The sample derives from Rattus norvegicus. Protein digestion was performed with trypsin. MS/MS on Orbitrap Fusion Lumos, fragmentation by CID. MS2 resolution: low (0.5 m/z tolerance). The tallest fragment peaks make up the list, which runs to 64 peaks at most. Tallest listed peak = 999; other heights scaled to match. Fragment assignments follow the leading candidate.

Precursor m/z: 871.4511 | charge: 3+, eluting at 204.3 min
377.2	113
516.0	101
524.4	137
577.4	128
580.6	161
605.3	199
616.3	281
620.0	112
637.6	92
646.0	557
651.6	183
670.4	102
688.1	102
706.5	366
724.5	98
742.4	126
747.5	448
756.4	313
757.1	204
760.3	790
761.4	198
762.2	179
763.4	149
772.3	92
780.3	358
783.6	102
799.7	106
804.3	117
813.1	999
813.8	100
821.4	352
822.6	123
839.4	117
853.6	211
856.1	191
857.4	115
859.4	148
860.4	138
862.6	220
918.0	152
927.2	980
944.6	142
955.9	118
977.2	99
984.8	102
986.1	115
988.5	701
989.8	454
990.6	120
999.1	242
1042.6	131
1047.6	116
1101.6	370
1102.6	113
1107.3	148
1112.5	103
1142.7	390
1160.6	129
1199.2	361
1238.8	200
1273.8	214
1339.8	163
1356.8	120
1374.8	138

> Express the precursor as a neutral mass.
Neutral mass: 2611.331 Da; formula: (m/z − 1.00728) × 3.

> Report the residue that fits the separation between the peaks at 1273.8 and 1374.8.
The spacing comes out at 101.0. That corresponds to threonine (T), residue mass 101.0.

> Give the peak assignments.
y5 616.3
y7 760.3
y9 988.5
y10 1101.6
y11 1238.8
y11 2+ 620.0
y12 1339.8
y12 2+ 670.4
y14 2+ 783.6
b6 821.4
b9 1160.6
b10 1273.8
b11 1374.8
b11 2+ 688.1
b12 2+ 756.4
b13 2+ 813.1
b15 2+ 927.2
b16 2+ 955.9
b17 2+ 999.1
y8-H2O 857.4
b9-H2O 1142.7
b11-H2O 1356.8
b12-H2O 2+ 747.5
y7-H2O or y20 3+ 742.4
b8 or b18 2+ 1047.6
y7 13C 761.4
b6 13C 822.6
y10 13C 1102.6

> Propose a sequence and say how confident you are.
(tmt)-ASATFNPELITHILDGSPENTR, very strong, 99%

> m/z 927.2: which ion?
The annotation at m/z 927.2 is b15 2+, which stands for the first 15 residues (ASATFNPELITHILD), charge 2+.

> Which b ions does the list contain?
b6, b9, b10, b11, b12, b13, b15, b16 and b17.

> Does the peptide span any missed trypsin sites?
Zero missed sites.

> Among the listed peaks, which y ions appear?
y5, y7, y9, y10, y11, y12 and y14.